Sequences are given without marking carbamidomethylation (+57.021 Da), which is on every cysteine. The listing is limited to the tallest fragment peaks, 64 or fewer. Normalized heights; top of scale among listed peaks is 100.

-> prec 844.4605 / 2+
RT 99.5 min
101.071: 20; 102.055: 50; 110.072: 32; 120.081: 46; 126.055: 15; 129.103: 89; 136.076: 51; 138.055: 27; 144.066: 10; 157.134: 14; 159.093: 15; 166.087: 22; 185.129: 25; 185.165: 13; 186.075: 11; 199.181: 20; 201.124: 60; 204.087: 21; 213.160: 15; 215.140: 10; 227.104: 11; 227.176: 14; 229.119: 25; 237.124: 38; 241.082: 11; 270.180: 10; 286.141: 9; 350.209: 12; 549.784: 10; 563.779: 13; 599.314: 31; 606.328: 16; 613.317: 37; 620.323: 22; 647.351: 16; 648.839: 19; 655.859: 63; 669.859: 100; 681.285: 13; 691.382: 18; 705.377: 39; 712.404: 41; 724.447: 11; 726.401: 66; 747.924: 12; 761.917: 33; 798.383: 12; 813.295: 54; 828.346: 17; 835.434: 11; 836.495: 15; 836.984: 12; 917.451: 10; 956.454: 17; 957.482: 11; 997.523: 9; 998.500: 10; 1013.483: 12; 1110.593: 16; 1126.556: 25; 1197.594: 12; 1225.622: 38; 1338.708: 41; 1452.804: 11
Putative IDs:
1) DLGEEHFKGLVLIAF (99%)
Modifications: none | Monoisotopic mass: 1686.8981 Da | Error: +4.9 ppm | Intensity explained: 52% | Bond coverage: 11 of 14 | Source protein: Albumin (ALB, P02769) | Neutral mass: 1686.906 Da | Order not shown by the fragments: D1-L2, E4-H6
Identified fragments:
m/z 102.06: E immonium
m/z 110.07: H immonium
m/z 120.08: F immonium
m/z 157.13: internal-IA-28
m/z 166.09: y(1)
m/z 185.13: internal-IA
m/z 185.17: internal-LV-28
m/z 199.18: internal-LI-28
m/z 201.12: a(2)
m/z 213.16: internal-LV
m/z 227.18: internal-LI
m/z 229.12: b(2)
m/z 237.12: y(2)
m/z 270.18: internal-GLV
m/z 286.14: b(3)
m/z 350.21: y(3)
m/z 563.78: b(10)^2
m/z 613.32: b(11)^2
m/z 669.86: b(12)^2
m/z 681.29: b(6)
m/z 726.40: b(13)^2
m/z 761.92: b(14)^2
m/z 828.35: b(7)
m/z 956.45: b(8)
m/z 1013.48: b(9)
m/z 1126.56: b(10)
m/z 1225.62: b(11)
m/z 1338.71: b(12)

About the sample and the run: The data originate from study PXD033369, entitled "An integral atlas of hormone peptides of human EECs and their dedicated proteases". This sample is of Homo sapiens origin. Experimental condition: genotype: CPE knockout. These are peptides measured without any protease digest. The instrument used was Orbitrap Exploris 480.